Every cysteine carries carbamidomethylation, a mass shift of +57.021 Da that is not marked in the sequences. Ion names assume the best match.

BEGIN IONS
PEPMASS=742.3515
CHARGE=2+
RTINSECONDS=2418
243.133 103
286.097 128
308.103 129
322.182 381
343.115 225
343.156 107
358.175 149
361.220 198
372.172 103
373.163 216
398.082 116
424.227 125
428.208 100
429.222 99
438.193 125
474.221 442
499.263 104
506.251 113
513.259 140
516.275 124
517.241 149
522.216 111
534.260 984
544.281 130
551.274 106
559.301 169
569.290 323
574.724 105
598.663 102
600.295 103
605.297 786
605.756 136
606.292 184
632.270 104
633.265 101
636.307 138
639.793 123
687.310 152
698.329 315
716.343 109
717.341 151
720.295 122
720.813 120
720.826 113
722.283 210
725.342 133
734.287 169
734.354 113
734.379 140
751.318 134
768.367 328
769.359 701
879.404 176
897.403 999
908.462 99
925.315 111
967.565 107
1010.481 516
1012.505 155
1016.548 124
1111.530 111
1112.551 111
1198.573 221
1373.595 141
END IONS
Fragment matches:
y2 +FR 322.182
y4 +PD 534.260
y5 +A 605.297
y6 +Y 768.367
y7 +E 897.403
y8 +I 1010.481
y9 +T 1111.530
y10 +S 1198.573
b4 373.163
b5 +T 474.221
b7 +IE 716.343
b8 +Y 879.404
y4-NH3 517.241
b6-H2O 569.290
b7-H2O 698.329
internal IE 243.133
Matches: {"LGDSTIEYAPDFR": 0.99}
Modifications: none
Molecular formula: C66H98N16O23
Precursor error: -7.2 ppm
Measured neutral mass: 1482.688 Da

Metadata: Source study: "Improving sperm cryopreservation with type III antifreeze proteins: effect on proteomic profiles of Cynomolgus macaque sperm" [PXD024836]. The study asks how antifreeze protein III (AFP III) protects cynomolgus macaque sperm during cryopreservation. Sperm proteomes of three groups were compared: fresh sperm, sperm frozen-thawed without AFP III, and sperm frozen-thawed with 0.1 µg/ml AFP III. Proteins were subjected to digestion with trypsin. The instrument used was timsTOF Pro.